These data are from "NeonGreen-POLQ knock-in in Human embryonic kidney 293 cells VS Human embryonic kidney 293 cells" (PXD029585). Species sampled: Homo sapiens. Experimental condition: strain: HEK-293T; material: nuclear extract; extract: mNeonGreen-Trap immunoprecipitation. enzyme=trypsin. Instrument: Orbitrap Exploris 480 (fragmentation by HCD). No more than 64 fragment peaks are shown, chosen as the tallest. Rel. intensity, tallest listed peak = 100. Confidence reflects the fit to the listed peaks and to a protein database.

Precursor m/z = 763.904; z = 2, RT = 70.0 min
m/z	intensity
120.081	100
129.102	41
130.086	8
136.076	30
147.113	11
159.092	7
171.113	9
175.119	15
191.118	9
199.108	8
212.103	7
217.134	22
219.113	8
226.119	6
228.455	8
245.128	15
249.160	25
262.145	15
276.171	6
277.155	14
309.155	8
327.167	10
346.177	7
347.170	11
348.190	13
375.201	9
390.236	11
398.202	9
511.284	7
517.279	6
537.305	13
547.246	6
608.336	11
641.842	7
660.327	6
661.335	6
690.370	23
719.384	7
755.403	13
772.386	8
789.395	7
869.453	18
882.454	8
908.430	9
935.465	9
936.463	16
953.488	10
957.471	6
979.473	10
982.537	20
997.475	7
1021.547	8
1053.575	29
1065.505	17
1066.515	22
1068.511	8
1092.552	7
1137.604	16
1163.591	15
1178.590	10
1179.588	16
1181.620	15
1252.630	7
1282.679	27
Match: FPTQALNFAFKDK - 99%
Mods: none; Chemical formula: C73H107N17O19; Calculated mass: 1525.7929 Da; Matched intensity: 54%; Bond coverage: 11 of 12; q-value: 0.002; Observed mass: 1525.793 Da; Specificity: one end was not made by the enzyme; Order taken from the database: K11-D12
Assigned peaks: 120.08 = F immonium | 129.10 = y1-18 | 130.09 = y1-17 | 147.11 = y1 | 171.11 = int. PT-28 | 191.12 = int. FA-28 | 199.11 = int. PT | 217.13 = a2 | 219.11 = int. FA | 245.13 = b2 | 276.17 = int. FK | 309.16 = int. PTQ-18 | 327.17 = int. PTQ | 346.18 = b3 | 375.20 = int. LNF | 390.24 = y3 | 398.20 = int. PTQA | 511.28 = int. PTQAL | 537.31 = y4 | 608.34 = y5 | 641.84 = y11^2+ | 690.37 = y12^2+ | 755.40 = y6 | 869.45 = y7 | 982.54 = y8 | 1053.58 = y9 | 1181.62 = y10 | 1282.68 = y11